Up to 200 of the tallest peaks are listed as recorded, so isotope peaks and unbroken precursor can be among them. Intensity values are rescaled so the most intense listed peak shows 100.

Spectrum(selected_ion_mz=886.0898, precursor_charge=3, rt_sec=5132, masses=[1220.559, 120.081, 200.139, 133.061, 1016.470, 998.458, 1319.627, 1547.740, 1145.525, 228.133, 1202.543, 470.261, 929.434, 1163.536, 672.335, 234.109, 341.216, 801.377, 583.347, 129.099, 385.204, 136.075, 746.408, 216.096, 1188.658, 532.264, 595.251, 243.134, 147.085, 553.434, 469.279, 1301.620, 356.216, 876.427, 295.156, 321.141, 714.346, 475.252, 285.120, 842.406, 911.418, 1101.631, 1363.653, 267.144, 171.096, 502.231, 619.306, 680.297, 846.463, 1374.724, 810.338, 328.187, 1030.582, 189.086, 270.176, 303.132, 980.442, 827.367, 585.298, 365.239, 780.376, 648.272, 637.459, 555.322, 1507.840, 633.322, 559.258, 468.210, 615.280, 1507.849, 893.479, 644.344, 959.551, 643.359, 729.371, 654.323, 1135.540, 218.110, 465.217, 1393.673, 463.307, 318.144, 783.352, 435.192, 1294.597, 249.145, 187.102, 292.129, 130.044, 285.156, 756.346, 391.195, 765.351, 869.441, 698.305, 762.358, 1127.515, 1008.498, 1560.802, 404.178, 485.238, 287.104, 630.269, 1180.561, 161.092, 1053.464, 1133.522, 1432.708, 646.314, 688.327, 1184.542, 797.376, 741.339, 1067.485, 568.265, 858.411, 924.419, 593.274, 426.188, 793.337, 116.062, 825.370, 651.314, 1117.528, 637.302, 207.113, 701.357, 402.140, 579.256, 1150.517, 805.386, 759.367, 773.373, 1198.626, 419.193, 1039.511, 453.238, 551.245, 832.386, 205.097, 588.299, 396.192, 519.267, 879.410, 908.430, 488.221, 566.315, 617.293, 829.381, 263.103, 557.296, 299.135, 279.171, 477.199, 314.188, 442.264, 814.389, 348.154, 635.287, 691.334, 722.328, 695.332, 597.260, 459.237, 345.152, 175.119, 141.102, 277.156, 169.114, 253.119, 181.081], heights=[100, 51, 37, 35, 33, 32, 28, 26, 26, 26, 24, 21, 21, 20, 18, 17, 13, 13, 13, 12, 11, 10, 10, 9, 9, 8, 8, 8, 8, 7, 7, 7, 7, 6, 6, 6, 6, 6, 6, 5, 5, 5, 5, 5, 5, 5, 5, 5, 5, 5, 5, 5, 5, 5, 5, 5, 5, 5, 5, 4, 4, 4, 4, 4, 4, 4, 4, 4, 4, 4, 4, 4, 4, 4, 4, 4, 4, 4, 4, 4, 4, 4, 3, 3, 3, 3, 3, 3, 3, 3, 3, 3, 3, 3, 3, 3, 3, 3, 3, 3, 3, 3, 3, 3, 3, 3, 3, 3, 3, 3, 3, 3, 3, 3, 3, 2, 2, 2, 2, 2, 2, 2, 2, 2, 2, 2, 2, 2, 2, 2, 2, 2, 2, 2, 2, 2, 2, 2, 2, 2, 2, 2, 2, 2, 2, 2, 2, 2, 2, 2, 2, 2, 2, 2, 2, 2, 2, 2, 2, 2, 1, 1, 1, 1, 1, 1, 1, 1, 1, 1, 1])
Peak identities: 133.061 = y1 | 234.109 = y2 | 321.141 = y3 | 468.210 = y4 | 615.280 = y5 | 1363.653 = y12 | 228.133 = b2 | 341.216 = b3 | 470.261 = b4 | 583.347 = b5 | 746.408 = b6 | 893.479 = b7 | 1008.498 = b8 | 216.096 = y2-H2O | 303.132 = y3-H2O | 597.260 = y5-H2O | 453.238 = b4-NH3 | 566.315 = b5-NH3 | 200.139 = a2 | 442.264 = a4 | 356.216 = int. IIE | 396.192 = int. TFF | 404.178 = int. STNT | 120.081 = immonium F | 136.075 = immonium Y
Candidate: NIIELYFDNGNVVSTNTFFFSTN
Reliability: secure
Monoisotopic mass: 2655.2493 Da
Precursor mass error: -0.6 ppm
Share of listed intensity explained: 26%
Backbone bonds with an ion: 13 of 22
Neutral mass: 2655.248 Da

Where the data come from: Proteolysis was carried out with trypsin.